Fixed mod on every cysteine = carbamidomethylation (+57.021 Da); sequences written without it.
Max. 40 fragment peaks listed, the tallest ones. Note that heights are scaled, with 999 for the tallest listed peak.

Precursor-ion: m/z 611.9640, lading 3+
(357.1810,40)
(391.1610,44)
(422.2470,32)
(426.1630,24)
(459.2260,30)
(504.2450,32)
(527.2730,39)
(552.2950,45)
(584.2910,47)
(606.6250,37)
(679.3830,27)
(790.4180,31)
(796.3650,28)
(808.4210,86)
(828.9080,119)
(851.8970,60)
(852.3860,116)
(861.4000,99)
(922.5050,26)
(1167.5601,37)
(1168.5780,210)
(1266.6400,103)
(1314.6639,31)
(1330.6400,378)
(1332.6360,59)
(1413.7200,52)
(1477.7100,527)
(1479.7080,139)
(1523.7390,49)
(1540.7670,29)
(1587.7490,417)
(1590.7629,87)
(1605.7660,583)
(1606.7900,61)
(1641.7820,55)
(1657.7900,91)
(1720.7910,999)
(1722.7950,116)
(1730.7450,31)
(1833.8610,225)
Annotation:
- 422.2470: y3
- 679.3830: y5
- 808.4210: y6
- 584.2910: y9^2
- 1330.6400: y10
- 1477.7100: y11
- 1605.7660: y12
- 1720.7910: y13
- 357.1810: b3
- 504.2450: b4
- 790.4180: y6-18
- 552.2950: y9-64^2
- 1266.6400: y10-64
- 1587.7490: y12-18
- 851.8970: y13-18^2
- 852.3860: y13-17^2
- 391.1610: internal DQF
- 426.1630: internal FYD
First choice: IDQFYDMIEKEM[Oxidation]KK - very strong
PTMs: oxidation on M12 | Molecular formula: C81H128N18O26S2 | Calculated mass: 1832.8689 Da | Mass error: +0.7 ppm | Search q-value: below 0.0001 | Order not fixed by the main ion series: D6-I8, K10-E11, M12-K14

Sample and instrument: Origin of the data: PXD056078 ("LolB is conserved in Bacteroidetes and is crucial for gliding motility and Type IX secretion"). The sample comes from Flavobacterium johnsoniae. The protease used was trypsin. MS used: timsTOF Pro.